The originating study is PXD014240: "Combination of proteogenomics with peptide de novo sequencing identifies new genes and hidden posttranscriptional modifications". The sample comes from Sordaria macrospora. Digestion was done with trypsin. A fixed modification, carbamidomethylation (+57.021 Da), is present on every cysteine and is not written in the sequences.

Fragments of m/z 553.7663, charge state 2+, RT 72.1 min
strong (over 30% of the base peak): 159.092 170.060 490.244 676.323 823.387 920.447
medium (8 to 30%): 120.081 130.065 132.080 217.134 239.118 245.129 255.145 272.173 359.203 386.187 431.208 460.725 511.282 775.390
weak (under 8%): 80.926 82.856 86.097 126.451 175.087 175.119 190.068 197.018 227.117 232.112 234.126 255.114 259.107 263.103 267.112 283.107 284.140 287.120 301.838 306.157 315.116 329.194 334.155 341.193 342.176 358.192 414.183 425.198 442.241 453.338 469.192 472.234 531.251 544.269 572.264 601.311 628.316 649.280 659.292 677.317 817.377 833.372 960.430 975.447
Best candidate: WPFWMSPR
Reliability: confident
Mods: none
Chemical formula: C55H71N13O10S
Monoisotopic mass: 1105.5168 Da
Backbone bonds with an ion: 7 of 7
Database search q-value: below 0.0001
Protein match: threonine--tRNA ligase (SMACR_03505, A0A8S8ZFC1)
Organism: Sordaria macrospora
Observed mass: 1105.518 Da
Ions assigned:
120.081 imm(F)
159.092 imm(W)
175.119 y1
217.134 int(PF-CO)
245.129 int(PF)
255.145 y2-NH3
272.173 y2
284.140 b2
306.157 int(FW-CO)
334.155 int(FW)
341.193 y3-H2O
342.176 y3-NH3
359.203 y3
431.208 b3
460.725 y7²⁺
472.234 y4-H2O
490.244 y4
649.280 int(PFWMS)
659.292 y5-NH3
676.323 y5
823.387 y6
920.447 y7